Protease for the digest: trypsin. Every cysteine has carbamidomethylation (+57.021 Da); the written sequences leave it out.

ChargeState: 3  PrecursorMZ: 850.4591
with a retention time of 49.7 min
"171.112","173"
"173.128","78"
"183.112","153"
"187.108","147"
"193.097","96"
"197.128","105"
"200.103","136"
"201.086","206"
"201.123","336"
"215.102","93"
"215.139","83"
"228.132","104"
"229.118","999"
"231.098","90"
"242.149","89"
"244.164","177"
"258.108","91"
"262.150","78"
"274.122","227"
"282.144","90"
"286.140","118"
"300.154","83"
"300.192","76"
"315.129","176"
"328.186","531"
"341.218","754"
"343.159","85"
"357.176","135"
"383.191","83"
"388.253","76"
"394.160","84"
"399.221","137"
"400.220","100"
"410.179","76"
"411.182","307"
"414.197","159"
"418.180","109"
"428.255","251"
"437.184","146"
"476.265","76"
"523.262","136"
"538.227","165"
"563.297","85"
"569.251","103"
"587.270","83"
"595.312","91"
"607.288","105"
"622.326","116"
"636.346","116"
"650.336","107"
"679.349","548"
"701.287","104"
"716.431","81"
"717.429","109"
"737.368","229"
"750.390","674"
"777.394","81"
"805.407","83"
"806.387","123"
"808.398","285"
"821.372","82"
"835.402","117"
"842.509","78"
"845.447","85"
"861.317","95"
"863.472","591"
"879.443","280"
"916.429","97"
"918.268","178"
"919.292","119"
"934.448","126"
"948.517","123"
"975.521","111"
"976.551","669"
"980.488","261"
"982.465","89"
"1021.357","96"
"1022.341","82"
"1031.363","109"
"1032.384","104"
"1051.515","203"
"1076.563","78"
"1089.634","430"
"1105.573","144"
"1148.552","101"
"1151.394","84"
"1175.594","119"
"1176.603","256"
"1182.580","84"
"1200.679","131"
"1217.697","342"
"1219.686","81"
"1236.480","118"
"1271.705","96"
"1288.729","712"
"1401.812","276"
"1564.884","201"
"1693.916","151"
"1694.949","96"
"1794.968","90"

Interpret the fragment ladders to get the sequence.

A neutral mass of 2548.355 Da follows from the precursor at m/z 850.4591 with charge 3+.

y series, reading in from the C-terminus, initial value water plus a proton (19.018):
y2 244.164: +225.146 = a gap that could be K + P
y3 341.218: +97.054 = P
y4 428.255: +87.037 = S
y6 622.326: +194.071 = a gap that could be G + H
y7 679.349: +57.023 = G
y8 750.390: +71.041 = A
y9 863.472: +113.082 = L/I
y10 976.551: +113.079 = L/I
y11 1089.634: +113.083 = L/I
y12 1217.697: +128.063 = Q
y13 1288.729: +71.032 = A
y14 1401.812: +113.083 = L/I
y15 1564.884: +163.072 = Y
y16 1693.916: +129.032 = E
y17 1794.968: +101.052 = T
Subtracting the last y ion from MH+: 754.39 = a gap of unknown composition

Reading the b ions from the N-terminus, with a proton (1.007) as the start:
b2 229.118: +228.111 = a gap that could be D + L/I, or E + V, or M + P
b3 328.186: +99.068 = V
b4 399.221: +71.035 = A
b? 1148.552: +749.331 = a gap of unknown composition

Between the cleavages of b 399.221 and y 1794.968, by the precursor mass: 356.18 = a gap of unknown composition

Reading, N- to C-terminus: [228.111]VA[356.18]TEYLAQLLLAG[194.071]SP[225.146] (unresolved stretches are given as masses). Each L may be isoleucine.

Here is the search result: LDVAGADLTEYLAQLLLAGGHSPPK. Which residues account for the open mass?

Gap 228.111 -> LD (228.111)
Gap 356.18 -> GADL (356.170)
Gap 194.071 -> GH (194.080)
Gap 225.146 -> PK (225.148)
Peptide mass: 2548.354 Da (calculated).

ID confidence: very high
Peak assignments: b2 229.118, y3 341.218, y13 1288.729, y8 750.390, y10 976.551, y9 863.472, y7 679.349, b3 328.186, y11 1089.634, y12 1217.697, a2 201.123, y14 1401.812, y4 428.255, y15 1564.884, y2 244.164, int. AGAD 315.129, y3++ 171.112, y16 1693.916, int. DV-CO 187.108, b4 399.221, int. AQ 200.103, int. GADL 357.176, y12-NH3 1200.679, int. DVA 286.140, y6 622.326, int. LT-H2O 197.128, int. VAG 228.132, b11 1148.552, y13-NH3 1271.705, int. DV 215.102, y17 1794.968, int. SPP 282.144, int. TE 231.098, int. QL 242.149, int. DVAG 343.159, y9-H2O 845.447, int. TEY 394.160, int. LT 215.139, int. ADL 300.154, a3 300.192
Probably mixed in: LCYVALDFEQEMATAASSSSLEK (3+, m/z 850.73): b2 274.122, b3 437.184, y5 563.297, b5 607.288, y6 650.336, y7 737.368, y8 808.398, b7 835.402, y9 879.443, y10 980.488, b8 982.465